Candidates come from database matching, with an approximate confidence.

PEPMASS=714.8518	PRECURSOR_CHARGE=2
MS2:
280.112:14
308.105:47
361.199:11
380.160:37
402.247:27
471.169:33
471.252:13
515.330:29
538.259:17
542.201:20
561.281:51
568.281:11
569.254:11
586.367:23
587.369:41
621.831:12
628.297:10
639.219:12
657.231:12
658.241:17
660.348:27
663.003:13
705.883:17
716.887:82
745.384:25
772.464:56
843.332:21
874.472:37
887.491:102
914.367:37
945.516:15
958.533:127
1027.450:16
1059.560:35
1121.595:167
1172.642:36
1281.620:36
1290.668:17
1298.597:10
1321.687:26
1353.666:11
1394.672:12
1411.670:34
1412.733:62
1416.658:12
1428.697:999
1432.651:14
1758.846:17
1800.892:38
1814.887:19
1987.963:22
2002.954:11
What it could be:
* FC(cam)YADK(cm)ALLNR (0.75)
Observed mass: 1427.689 Da
Explained peaks:
* 1428.697 = parent
* 1121.595 = y(9)
* 958.533 = y(8)
* 887.491 = y(7)
* 772.464 = y(6)
* 308.105 = b(2)
* 914.367 = b(7)
* 1281.620 = y(10)
* 471.169 = b(3)
* 515.330 = y(4)
* 402.247 = y(3)
* 586.367 = y(5)
* 843.332 = b(6)
* 542.201 = b(4)
* 1027.450 = b(8)
* 280.112 = a(2)
* 471.252 = y(8)-NH3 2+
* 657.231 = b(5)
* 639.219 = b(5)-H2O

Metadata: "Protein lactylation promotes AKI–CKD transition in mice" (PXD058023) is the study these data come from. Sample: Mus musculus. Kidney tissue ground in liquid nitrogen and lysed in 8 M urea with deacetylase inhibitors (NAM, TSA). Proteins reduced with DTT, alkylated with iodoacetamide and digested with trypsin. Lactyl-lysine peptides enriched, analysed by LC-MS/MS on a timsTOF Pro. Conditions of this sample: material: kidney. The digest was prepared with trypsin. What were the spectra measured on? timsTOF Pro. These are deconvoluted peaks, so an ion of higher charge, the precursor included, can appear at its 1+ m/z.